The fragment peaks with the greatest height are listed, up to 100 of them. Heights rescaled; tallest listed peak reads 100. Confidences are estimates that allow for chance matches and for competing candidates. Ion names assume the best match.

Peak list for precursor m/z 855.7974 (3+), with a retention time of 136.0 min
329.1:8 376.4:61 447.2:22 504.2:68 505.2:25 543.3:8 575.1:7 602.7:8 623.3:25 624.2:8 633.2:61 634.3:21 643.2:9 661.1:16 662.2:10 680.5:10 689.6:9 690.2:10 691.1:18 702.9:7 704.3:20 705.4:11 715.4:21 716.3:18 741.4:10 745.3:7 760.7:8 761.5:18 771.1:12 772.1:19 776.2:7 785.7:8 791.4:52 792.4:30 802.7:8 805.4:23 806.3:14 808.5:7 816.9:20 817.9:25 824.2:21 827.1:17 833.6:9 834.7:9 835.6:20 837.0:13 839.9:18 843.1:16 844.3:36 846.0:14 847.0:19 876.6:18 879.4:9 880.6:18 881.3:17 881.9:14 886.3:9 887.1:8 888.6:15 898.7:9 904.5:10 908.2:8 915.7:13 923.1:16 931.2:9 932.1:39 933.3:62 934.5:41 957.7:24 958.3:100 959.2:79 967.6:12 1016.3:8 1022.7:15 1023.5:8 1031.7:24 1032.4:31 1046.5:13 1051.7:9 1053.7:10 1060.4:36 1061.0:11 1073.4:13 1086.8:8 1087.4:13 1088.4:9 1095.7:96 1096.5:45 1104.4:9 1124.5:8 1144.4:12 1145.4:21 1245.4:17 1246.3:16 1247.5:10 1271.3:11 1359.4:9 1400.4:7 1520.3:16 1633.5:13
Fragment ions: y_1 +K(tmt) = 376.4 | y_2 +A = 447.2 | y_3 +G = 504.2 | y_4 +E = 633.2 | y_5 +A = 704.3 | y_6 +T = 805.4 | y_7 +A = 876.6 | y_8 +G = 933.3 | y_9 +I = 1046.5 | y_12^2+ +GGC(cam) = 661.1 | b_1 +(tmt)-V = 329.1 | b_3 +TL = 543.3 | b_4 +F = 690.2 | b_5 +T = 791.4 | b_7 +PQ = 1016.3 | b_8 +G = 1073.4 | b_9 +A = 1144.4 | b_12^2+ +TGG = 680.5 | b_13^2+ +C(cam) = 760.7 | b_14^2+ +I = 816.9 | b_19^2+ = 1031.7 | b_20^2+ +G = 1060.4 | b_21^2+ +A = 1095.7 | y_3 13C = 505.2 | y_4 13C = 634.3 | y_5 13C = 705.4 | b_5 13C = 792.4 | y_6 13C = 806.3 | y_8 13C = 934.5
Possible peptides: {"(tmt)-VTLFTPQGATGGC(cam)IGATAEGAK(tmt)": "99%"}
Elemental formula: C106[13C]8H187N27[15N]2O35S; Mass error: +1.1 ppm; Intensity explained: 41%; Bonds covered: 18 of 21; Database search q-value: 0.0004; Stretches of unproven order: T2-L3, P6-Q7

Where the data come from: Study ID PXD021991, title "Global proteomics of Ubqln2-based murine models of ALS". Species in the dataset: Homo sapiens and Mus musculus. Sample details: material: hippocampus; tmt channels: Ubqln2 knockout and wild type littermates mixed; method: TMT10-plex SPS-MS3, Orbitrap Fusion; fraction: 5. Enzyme used for proteolysis: trypsin. MS/MS fragmentation: CID. Fragment tolerance: 0.5 m/z.